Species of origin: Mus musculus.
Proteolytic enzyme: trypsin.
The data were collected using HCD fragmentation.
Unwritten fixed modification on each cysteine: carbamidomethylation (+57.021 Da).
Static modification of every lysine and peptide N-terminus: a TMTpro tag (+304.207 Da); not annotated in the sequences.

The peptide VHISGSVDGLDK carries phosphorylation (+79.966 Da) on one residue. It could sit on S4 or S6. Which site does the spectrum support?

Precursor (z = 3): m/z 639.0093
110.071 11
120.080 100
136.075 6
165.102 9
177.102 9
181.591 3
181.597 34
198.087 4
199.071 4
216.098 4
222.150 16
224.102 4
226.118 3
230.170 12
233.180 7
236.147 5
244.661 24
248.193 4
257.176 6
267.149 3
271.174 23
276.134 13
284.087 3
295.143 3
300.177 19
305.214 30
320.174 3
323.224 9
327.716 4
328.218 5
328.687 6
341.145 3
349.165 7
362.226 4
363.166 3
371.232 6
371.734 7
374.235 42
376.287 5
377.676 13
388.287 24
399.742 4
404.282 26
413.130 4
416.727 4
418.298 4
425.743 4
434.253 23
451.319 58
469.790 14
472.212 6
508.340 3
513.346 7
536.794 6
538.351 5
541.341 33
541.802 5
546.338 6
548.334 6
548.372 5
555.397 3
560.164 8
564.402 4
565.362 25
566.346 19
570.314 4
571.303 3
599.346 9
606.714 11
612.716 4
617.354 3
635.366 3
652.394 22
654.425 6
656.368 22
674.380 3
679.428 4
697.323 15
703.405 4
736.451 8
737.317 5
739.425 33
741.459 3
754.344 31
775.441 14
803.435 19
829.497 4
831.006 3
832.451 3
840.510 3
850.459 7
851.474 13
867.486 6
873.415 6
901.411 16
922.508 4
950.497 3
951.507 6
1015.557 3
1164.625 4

With the modification at S6, the peptide reads VHISGS(ph)VDGLDK. Modification at S6 explains b4²⁺ at 371.232, b5²⁺ at 399.742 and b4 at 741.459; modification at S4 does not.

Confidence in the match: 98%
Labelled peaks: 451.319 [y1]; 566.346 [y2]; 679.428 [y3]; 736.451 [y4]; 851.474 [y5]; 404.282 [b1]; 541.341 [b2]; 271.174 [b2²⁺]; 654.425 [b3]; 327.716 [b3²⁺]; 741.459 [b4]; 371.232 [b4²⁺]; 399.742 [b5²⁺]; 548.334 [y2-H2O]; 362.226 [b4-H2O²⁺]; 434.253 [b6-H3PO4²⁺]; 376.287 [a1]; 513.346 [a2]; 110.071 [H immonium]; 305.214 [whole tag]